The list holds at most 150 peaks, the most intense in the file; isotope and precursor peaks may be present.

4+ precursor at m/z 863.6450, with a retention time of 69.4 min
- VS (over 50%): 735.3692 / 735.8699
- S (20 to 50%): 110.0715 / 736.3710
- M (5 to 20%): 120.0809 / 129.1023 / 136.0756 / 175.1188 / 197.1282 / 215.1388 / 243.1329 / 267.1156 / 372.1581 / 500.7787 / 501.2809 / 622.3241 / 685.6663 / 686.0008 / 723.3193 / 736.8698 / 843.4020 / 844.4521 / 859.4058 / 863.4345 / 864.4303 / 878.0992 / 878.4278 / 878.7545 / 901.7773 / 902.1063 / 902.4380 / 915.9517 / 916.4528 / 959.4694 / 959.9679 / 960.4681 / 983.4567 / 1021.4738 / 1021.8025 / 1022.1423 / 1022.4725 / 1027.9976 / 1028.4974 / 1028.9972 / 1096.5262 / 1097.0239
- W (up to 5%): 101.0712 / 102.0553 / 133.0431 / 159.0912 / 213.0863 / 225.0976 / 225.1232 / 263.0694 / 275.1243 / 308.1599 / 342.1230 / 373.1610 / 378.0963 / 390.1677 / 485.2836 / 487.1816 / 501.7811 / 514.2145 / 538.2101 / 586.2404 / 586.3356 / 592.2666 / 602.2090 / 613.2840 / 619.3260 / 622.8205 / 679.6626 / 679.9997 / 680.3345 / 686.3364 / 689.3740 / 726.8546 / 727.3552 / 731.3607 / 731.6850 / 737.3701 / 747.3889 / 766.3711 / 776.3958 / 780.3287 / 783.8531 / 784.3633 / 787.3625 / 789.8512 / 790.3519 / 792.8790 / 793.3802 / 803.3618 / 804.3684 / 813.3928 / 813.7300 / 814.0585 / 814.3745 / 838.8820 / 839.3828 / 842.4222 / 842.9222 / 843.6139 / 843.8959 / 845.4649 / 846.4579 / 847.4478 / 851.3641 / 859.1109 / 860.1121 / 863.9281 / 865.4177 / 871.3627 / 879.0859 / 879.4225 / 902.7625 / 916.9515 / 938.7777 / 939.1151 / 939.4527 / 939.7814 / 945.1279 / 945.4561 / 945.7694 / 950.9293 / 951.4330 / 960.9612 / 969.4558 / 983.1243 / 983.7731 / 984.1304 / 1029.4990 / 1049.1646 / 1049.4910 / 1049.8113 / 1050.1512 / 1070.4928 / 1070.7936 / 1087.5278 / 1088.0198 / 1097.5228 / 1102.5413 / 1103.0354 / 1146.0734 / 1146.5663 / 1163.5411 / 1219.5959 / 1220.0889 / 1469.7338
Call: ELM[Oxidation]DDEAGHFVHHSFVDPEQDRPWLC[Carbamidomethyl]LR - 99%
Mods: oxidation on M3 and carbamidomethylation on C26 | Formula: C151H219N43O47S2 | Theoretical neutral mass: 3450.5510 Da | Share of listed intensity explained: 72% | Bonds covered: 19 of 27 | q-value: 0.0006 | Precursor neutral mass: 3450.551 Da | Order not fixed by the main ion series: E1-L2, D5-E6, G8-H9, P18-E19, Q20-D21, W24-L27
Labelled peaks: 101.0712 (Q immonium) | 102.0553 (a1) | 110.0715 (H immonium) | 120.0809 (F immonium) | 133.0431 (C(cam) immonium) | 159.0912 (W immonium) | 175.1188 (y1) | 213.0863 (internal DP) | 215.1388 (a2) | 225.0976 (internal HS) | 225.1232 (b2-H2O) | 243.1329 (b2) | 263.0694 (internal M[Oxidation]D) | 275.1243 (internal HH) | 372.1581 (b3-H2O) | 373.1610 (b3-H2O isotope) | 378.0963 (internal M[Oxidation]DD) | 390.1677 (b3) | 487.1816 (b4-H2O) | 500.7787 (y7++) | 501.2809 (y7++ isotope) | 501.7811 (y7++ 2nd isotope) | 602.2090 (b5-H2O) | 622.3241 (y9++) | 622.8205 (y9++ isotope) | 685.6663 (y16+++) | 686.0008 (y16+++ isotope) | 686.3364 (y16+++ 2nd isotope) | 726.8546 (y11-NH3++) | 727.3552 (y11-NH3++ isotope) | 731.3607 (y17+++) | 735.3692 (y11++) | 735.8699 (y11++ isotope) | 736.3710 (y11++ 2nd isotope) | 736.8698 (y11++ 3rd isotope) | 747.3889 (y5) | 792.8790 (y12++) | 793.3802 (y12++ isotope) | 813.3928 (y19+++) | 813.7300 (y19+++ isotope) | 814.0585 (y19+++ 2nd isotope) | 842.4222 (y13++) | 842.9222 (y13++ isotope) | 844.4521 (y6) | 859.4058 (prec-NH3++++) | 878.0992 (y21+++) | 878.4278 (y21+++ isotope) | 878.7545 (y21+++ 2nd isotope) | 879.0859 (y21+++ 3rd isotope) | 901.7773 (y22+++) | 902.1063 (y22+++ isotope) | 902.4380 (y22+++ 2nd isotope) | 915.9517 (y14++) | 916.4528 (y14++ isotope) | 916.9515 (y14++ 2nd isotope) | 959.4694 (y15++) | 959.9679 (y15++ isotope) | 960.4681 (y15++ 2nd isotope) | 960.9612 (y15++ 3rd isotope) | 983.1243 (y24+++) | 983.4567 (y24+++ isotope) | 1021.4738 (y25+++) | 1021.8025 (y25+++ isotope) | 1022.1423 (y25+++ 2nd isotope) | 1022.4725 (y25+++ 3rd isotope) | 1027.9976 (y16++) | 1028.4974 (y16++ isotope) | 1028.9972 (y16++ 2nd isotope) | 1029.4990 (y16++ 3rd isotope) | 1070.4928 (y26+++) | 1087.5278 (y17-H2O++) | 1096.5262 (y17++) | 1097.0239 (y17++ isotope) | 1097.5228 (y17++ 2nd isotope) | 1146.0734 (y18++) | 1146.5663 (y18++ isotope) | 1219.5959 (y19++) | 1220.0889 (y19++ isotope) | 1469.7338 (y11)

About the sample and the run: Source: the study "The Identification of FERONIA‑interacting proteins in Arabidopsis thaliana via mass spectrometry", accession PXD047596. Sample organism: Arabidopsis thaliana. The protease here was trypsin. MS2 spectra: HCD, acquired on Q Exactive HF-X.